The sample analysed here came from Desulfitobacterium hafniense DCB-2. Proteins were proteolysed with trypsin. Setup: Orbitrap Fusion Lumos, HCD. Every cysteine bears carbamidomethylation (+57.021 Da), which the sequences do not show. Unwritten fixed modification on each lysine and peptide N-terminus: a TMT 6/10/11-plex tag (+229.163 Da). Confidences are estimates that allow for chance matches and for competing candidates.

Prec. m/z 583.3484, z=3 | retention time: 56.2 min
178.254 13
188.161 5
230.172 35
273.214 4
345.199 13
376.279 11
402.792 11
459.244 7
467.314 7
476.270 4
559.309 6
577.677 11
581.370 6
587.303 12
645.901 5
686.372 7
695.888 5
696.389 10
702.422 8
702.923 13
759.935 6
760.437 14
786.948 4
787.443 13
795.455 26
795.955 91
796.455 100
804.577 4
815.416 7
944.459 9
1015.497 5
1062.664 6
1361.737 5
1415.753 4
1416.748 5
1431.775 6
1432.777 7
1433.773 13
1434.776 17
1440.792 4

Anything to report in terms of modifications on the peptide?
The answer is no.

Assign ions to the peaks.
376.279 (y1 +K), 804.577 (y3 +AK), 402.792 (y3^2), 467.314 (y4^2 +E), 1062.664 (y5 +E), 581.370 (y6^2 +V), 702.422 (y8^2 +NQ), 345.199 (b1 +D), 459.244 (b2 +N), 587.303 (b3 +Q), 686.372 (b4 +V), 815.416 (b5 +E), 944.459 (b6 +E), 1015.497 (b7 +A), 559.309 (a3), 577.677 (precursor-NH3^3), 230.172 (whole tag), 702.923 (y8^2 13C)

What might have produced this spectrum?
DNQVEEAKK (confident)

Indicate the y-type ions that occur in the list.
y1, y3, y4, y5, y6 and y8.